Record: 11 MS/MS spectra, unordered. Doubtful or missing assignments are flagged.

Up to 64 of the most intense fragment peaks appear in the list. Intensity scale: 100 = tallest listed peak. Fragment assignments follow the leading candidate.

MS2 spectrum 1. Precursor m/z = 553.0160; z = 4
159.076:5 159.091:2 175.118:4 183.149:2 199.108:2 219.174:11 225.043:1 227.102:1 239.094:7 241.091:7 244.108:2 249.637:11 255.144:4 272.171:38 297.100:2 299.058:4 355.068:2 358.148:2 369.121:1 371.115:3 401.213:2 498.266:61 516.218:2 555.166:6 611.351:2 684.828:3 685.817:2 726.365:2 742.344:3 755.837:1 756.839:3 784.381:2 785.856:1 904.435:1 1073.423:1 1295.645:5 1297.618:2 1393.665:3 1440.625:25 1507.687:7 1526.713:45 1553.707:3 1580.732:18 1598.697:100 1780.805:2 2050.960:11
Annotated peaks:
159.076,b2
159.091,imm W
175.118,y1
199.108,PE-CO internal
227.102,PE internal
244.108,GW internal
249.637,y4++
255.144,y2-NH3
272.171,y2
358.148,GWN internal
401.213,y3
498.266,y4
516.218,b5
611.351,y5
742.344,y12++
904.435,y15++
1580.732,y13
1598.697,b14
2050.960,y17
Top candidate: SAGWNIPIGLLYC[Carbamidomethyl]DLPEPR + a calcium ion in place of two protons (+37.947 Da) (site open) (prob. 90%)
Source protein: Serotransferrin (TF, P02787); Residues: 144-162; Organism: Homo sapiens

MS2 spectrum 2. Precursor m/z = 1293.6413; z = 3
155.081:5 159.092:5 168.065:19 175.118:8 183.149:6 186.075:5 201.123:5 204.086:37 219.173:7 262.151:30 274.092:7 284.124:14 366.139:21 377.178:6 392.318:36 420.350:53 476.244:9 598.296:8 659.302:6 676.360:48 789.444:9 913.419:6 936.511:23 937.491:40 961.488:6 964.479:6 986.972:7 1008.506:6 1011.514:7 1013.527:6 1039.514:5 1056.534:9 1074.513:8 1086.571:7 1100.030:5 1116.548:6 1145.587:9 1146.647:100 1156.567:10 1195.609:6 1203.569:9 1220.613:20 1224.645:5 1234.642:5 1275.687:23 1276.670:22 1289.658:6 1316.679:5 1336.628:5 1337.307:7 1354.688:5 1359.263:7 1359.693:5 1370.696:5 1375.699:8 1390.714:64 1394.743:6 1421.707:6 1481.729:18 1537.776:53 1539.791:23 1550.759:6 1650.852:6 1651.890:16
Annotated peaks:
155.081,PG internal
175.118,y1
201.123,TV internal
262.151,y2
284.124,PGE internal
377.178,y3
476.244,y4
598.296,b6-H2O
659.302,PGELFD internal
676.360,y6
789.444,y7
936.511,y8
1146.647,y10
1203.569,b11-NH3
1275.687,y11
1390.714,y12
1537.776,y13
Top candidate: GNSPLFNETLFFNLFDSPGELFDEPIFITVVDSR selected as M+2 (prob. 85%); else other (prob. 15%)
Chemical formula: C181H262N40O55; Source protein: Dysferlin (DYSF, O75923); Residues: 257-290; Organism: Homo sapiens

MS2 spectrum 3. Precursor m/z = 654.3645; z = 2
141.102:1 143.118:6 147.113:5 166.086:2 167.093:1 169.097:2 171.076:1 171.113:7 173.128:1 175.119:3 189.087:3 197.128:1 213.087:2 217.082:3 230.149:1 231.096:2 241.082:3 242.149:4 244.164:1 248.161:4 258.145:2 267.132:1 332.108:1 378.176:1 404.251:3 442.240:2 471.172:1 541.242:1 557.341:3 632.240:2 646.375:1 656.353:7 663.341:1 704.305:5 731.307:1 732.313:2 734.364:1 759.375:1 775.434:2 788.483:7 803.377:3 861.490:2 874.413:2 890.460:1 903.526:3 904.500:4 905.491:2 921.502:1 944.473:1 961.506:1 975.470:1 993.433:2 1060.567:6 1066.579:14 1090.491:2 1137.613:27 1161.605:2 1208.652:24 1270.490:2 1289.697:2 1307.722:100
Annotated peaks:
143.118,a2
147.113,y1
171.113,b2
230.149,y2-H2O
242.149,b3
248.161,y2
788.483,y6
890.460,b8
1060.567,b9
1066.579,y8
1137.613,y9
1161.605,b10
1208.652,y10
1307.722,prec
Top candidate: VAAYDKLEK[Acetyl]TK (prob. 90%)
Chemical formula: C59H98N14O19; Source protein: Myosin-9 (MYH9, P35579); Residues: 1405-1415; Organism: Homo sapiens

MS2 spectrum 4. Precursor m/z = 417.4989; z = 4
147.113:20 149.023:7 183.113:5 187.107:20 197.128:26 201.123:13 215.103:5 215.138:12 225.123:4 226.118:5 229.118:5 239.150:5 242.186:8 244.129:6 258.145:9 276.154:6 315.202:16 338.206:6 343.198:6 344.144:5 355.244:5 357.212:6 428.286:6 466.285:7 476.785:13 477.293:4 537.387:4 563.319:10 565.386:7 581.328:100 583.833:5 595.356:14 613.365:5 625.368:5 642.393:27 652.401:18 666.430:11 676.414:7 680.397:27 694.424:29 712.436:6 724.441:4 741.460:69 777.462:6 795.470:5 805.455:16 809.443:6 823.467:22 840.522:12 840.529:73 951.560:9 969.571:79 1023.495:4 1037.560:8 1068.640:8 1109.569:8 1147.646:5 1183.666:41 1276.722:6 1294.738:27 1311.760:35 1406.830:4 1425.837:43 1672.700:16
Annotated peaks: nothing assigned
Top candidate: unidentified

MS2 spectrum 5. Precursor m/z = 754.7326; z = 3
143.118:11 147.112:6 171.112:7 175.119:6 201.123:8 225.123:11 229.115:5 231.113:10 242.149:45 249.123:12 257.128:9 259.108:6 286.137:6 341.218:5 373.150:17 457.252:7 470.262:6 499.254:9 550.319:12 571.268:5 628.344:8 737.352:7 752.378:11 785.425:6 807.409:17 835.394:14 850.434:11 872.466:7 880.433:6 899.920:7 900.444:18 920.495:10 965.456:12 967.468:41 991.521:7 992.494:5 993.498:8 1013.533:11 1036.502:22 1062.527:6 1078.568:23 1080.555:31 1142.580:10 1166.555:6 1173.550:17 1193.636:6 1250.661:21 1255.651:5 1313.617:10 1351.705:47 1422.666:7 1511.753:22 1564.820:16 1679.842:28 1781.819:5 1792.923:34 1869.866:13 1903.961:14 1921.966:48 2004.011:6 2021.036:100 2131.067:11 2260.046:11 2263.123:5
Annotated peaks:
143.118,GL-CO internal
147.112,y1
171.112,GL internal
201.123,VT internal
225.123,b2-NH3
242.149,b2
341.218,b3
470.262,b4
550.319,y5
752.378,y7
880.433,y8
967.468,y9
1080.555,y10
1193.636,y11
1250.661,y12
1351.705,y13
1564.820,y15
1679.842,y16
1792.923,y17
1903.961,y18-H2O
1921.966,y18
2004.011,y19-NH3
2021.036,y19
2131.067,y20-H2O
Top candidate: LQVELDNVTGLLSQSDSK[Methyl]SSK (prob. 80%); else LQVELDNVTGLLSQSDSKSSK[Methyl] (prob. 5%); else other (prob. 15%)
Source protein: Myosin-9 (MYH9, P35579); Residues: 1278-1298; Organism: Homo sapiens

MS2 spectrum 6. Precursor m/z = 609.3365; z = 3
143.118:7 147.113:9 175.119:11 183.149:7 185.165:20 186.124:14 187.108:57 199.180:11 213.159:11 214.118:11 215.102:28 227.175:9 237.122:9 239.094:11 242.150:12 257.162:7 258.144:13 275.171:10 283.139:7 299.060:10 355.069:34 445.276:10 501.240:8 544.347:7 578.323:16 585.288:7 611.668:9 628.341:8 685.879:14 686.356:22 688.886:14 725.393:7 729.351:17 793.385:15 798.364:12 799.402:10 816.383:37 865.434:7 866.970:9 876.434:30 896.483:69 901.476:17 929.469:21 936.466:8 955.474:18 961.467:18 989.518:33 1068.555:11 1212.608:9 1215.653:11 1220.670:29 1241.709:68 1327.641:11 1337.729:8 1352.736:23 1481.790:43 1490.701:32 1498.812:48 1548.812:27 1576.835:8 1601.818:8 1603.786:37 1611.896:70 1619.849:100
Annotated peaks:
147.113,y1
187.108,a2
215.102,b2
257.162,y2-H2O
258.144,y2-NH3
275.171,y2
445.276,y4
544.347,y5
585.288,b5
685.879,y12++
1241.709,y11
1352.736,y12-H2O
1481.790,y13-NH3
1498.812,y13
1611.896,y14
Top candidate: DVLQEPK[Methyl]TEDIVAVQK (prob. 60%); else DVLQEPKTE[Methyl]DIVAVQK (prob. 15%); else DVLQEPKTED[Methyl]IVAVQK (prob. 10%); else other (prob. 15%)
Source protein: Neprilysin (MME, P08473); Residues: 120-135; Organism: Homo sapiens

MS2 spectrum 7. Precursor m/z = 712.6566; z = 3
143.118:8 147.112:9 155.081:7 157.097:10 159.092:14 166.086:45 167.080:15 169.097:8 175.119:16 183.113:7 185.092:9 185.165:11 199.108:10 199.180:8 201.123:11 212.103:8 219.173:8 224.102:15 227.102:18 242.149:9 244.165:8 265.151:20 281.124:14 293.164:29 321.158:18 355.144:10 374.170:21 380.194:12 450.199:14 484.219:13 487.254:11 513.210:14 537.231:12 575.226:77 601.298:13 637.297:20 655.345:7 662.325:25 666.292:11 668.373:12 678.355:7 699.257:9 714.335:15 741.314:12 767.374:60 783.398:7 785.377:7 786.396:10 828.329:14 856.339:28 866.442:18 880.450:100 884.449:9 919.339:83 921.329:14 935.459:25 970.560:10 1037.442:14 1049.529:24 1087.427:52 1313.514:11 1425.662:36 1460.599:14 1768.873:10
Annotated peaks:
166.086,y1
212.103,GGP internal
265.151,y2
355.144,PPC[Carbamidomethyl] internal
374.170,PEF internal
487.254,PEFL internal
513.210,PSC[Carbamidomethyl]PA internal
575.226,b5
601.298,PEFLGG internal
655.345,PAPEFL internal
699.257,PPC[Carbamidomethyl]PSC[Carbamidomethyl] internal
741.314,b7-H2O
919.339,b8
1049.529,y10
1087.427,b10
1313.514,b12
1460.599,b13
Top candidate: YGPPC[Carbamidomethyl]PSC[Carbamidomethyl]PAPEFLGGPSVF (prob. 90%)
Chemical formula: C98H138N22O28S2; Source protein: Immunoglobulin heavy constant gamma 4 (IGHG4, P01861); Residues: 102-121; Organism: Homo sapiens; Termini: one end was not made by the enzyme

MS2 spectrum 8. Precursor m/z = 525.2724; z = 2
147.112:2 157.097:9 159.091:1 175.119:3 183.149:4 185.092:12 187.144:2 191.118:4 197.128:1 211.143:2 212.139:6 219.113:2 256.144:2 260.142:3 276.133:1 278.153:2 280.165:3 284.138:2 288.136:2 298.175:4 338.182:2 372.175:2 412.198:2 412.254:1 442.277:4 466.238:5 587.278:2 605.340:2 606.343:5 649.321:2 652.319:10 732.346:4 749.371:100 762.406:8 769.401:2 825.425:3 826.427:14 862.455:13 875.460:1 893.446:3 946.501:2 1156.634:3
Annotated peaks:
147.112,y1
260.142,a2
278.153,y2
288.136,b2
649.321,y5
762.406,y6
893.446,y7
Top candidate: K[Formyl]MLEEIMK (prob. 35%); else other (prob. 65%)

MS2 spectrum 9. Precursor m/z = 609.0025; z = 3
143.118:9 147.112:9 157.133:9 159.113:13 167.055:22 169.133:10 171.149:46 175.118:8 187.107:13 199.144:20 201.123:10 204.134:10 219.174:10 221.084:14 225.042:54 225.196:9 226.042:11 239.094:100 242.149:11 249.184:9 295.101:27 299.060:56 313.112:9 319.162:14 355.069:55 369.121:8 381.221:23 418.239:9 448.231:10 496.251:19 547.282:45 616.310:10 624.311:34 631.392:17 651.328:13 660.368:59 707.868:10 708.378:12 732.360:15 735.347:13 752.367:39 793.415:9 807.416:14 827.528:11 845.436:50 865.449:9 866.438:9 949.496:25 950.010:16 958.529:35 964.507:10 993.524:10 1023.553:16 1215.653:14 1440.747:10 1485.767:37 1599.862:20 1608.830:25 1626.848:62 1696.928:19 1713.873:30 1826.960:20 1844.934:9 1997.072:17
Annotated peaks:
175.118,y1
418.239,y3
547.282,y4
660.368,y5
1023.553,y8
1599.862,y14
1696.928,y15
Top candidate: GAPVGGHILSYLLEK[Formyl]SR (prob. 35%); else other (prob. 65%)

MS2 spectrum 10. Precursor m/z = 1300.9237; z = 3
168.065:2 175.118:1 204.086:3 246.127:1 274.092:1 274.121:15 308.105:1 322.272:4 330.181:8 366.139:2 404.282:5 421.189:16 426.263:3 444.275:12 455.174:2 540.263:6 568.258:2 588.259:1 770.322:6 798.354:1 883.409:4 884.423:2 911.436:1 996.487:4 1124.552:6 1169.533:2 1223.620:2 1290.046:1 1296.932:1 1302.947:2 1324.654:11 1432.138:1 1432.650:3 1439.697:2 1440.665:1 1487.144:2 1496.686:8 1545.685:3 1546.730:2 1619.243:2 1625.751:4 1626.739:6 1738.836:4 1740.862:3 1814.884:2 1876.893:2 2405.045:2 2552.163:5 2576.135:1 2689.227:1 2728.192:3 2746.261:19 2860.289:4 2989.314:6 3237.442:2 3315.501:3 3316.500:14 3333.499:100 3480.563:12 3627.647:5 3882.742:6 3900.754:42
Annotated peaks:
175.118,y1
246.127,a2
274.121,b2
308.105,C[Carbamidomethyl]F internal
421.189,b3
455.174,C[Carbamidomethyl]FF internal
540.263,a4
568.258,b4
770.322,y6
883.409,y7
911.436,b7
996.487,y8
1124.552,y9
1223.620,y10
1324.654,y11
1439.697,y12
1487.144,y27-NH3++
1625.751,y14
1738.836,y15
2405.045,b21
2552.163,y23
2689.227,y24
2746.261,y25
3315.501,y30-H2O
3316.500,y30-NH3
3333.499,y30
3480.563,y31
3627.647,y32
3900.754,prec
Top candidate: LC[Carbamidomethyl]FFPFVEN[Deamidated]GHSESSGQTHLEGDTVQIIC[Carbamidomethyl]NTGYR (prob. 80%); else other (prob. 20%)

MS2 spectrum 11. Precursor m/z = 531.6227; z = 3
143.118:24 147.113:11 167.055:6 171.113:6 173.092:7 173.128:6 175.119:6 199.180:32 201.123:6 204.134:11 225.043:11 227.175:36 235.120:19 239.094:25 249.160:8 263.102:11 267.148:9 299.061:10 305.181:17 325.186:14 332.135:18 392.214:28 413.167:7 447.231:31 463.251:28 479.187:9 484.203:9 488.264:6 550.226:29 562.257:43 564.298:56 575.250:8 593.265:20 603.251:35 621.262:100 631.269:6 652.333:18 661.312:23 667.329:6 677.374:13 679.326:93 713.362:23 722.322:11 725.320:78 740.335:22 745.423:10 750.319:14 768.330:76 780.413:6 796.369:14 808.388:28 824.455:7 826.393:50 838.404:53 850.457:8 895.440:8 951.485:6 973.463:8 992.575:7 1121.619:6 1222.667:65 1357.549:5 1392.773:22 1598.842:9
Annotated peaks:
147.113,y1
173.092,a2
652.333,y5
824.455,b8-H2O
992.575,y8
1121.619,y9
1222.667,y10
1392.773,y12
Top candidate: EAGITEK[Methyl]VVFEQTK (prob. 40%); else other (prob. 60%)

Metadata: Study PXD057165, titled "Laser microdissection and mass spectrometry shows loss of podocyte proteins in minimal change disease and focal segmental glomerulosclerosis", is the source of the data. The sample analysed here came from Homo sapiens. Sample details: material: kidney glomeruli (laser-microdissected, FFPE biopsy); clinical group: membranous nephropathy. Peptides were generated by digestion with trypsin. The experiment used Q Exactive as its mass spectrometer.